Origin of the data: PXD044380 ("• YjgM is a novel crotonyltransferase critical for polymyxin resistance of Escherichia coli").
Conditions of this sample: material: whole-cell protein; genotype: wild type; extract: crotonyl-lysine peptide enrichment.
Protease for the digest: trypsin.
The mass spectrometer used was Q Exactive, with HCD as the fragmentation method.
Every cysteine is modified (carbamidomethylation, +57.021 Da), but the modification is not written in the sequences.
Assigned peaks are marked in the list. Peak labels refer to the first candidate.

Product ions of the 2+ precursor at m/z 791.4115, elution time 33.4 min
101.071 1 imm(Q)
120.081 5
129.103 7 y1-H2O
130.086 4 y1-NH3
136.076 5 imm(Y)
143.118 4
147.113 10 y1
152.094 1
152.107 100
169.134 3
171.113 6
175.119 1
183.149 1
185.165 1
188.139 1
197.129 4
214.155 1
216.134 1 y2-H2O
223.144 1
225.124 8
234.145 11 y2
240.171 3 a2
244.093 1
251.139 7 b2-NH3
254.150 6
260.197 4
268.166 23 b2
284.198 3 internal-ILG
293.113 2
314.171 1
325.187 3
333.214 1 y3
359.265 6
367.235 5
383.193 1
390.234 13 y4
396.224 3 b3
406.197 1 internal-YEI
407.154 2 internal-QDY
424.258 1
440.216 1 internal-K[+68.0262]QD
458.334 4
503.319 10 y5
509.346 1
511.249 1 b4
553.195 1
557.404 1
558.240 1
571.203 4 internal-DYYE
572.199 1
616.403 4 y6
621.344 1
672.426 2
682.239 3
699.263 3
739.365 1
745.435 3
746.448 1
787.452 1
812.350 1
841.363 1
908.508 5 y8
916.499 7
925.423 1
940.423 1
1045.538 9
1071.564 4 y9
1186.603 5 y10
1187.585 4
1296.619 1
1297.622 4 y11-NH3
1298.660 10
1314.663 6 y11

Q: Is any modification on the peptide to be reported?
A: Yes, crotonylation on K2.

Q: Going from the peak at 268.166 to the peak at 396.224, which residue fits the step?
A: The gap equals 128.058 and corresponds to glutamine (Q), which has a residue mass of 128.059.

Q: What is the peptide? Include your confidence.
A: AK[+68.0262]QDYYEILGVSK
Certainty: very high, 99%

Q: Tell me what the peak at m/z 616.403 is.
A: Ion y6 is the peak at m/z 616.403: the last 6 residues (ILGVSK), charge 1+.

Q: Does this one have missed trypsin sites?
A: The peptide contains none.